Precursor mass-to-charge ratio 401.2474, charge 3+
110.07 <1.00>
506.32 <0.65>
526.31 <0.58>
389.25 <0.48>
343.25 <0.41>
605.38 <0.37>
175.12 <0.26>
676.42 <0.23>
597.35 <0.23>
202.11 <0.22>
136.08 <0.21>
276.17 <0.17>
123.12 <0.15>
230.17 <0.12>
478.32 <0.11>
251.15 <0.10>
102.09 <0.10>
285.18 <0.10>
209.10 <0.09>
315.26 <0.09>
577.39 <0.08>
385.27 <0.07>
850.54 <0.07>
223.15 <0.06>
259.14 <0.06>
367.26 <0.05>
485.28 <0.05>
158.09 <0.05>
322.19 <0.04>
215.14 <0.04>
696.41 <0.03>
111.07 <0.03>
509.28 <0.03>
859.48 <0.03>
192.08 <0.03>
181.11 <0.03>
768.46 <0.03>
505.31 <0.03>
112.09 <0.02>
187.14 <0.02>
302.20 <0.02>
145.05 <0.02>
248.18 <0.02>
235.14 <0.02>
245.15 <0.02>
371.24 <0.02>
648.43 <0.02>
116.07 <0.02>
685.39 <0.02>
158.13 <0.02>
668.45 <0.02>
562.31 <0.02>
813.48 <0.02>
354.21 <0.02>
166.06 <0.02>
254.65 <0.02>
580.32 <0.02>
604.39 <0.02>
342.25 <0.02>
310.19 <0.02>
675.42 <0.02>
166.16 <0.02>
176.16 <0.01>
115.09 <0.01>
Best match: [+229.1629]-LYVAHLTR
Conf.: confident
Alternative assignments: none found
PTMs: a TMT 6/10/11-plex tag on the N-terminus | Molecular formula: C53[13C]4H93N14[15N]O13 | Intensity explained: 82% | Cleavages seen: 7 of 7 | Source protein: RRM domain-containing protein (NEMVEDRAFT_v1g93902, A7RUM9) | Protein positions: 3-10 | Taxon: Nematostella vectensis | Measured neutral mass: 1200.720 Da
Fragment annotation: 175.12 = y1, 276.17 = y2, 389.25 = y3, 526.31 = y4, 597.35 = y5, 696.41 = y6, 859.48 = y7, 343.25 = b1, 506.32 = b2, 605.38 = b3, 676.42 = b4, 813.48 = b5, 158.09 = y1-NH3, 259.14 = y2-NH3, 371.24 = y3-H2O, 509.28 = y4-NH3, 254.65 = y4-H2O++, 580.32 = y5-NH3, 315.26 = a1, 478.32 = a2, 577.39 = a3, 648.43 = a4, 181.11 = internal-AH-CO, 187.14 = internal-LT-CO, 209.10 = internal-AH, 215.14 = internal-LT, 223.15 = internal-HL-CO, 251.15 = internal-HL, 322.19 = internal-AHL, 110.07 = immonium H, 112.09 = immonium R-NH3, 136.08 = immonium Y, 230.17 = intact tag, 111.07 = immonium H 13C

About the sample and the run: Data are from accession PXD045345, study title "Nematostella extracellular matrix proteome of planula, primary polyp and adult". Sample source (organism): Nematostella vectensis. Conditions of this sample: material: decellularized mesoglea (extracellular matrix). Cleavage enzyme: trypsin. The experiment used Q Exactive as its mass spectrometer.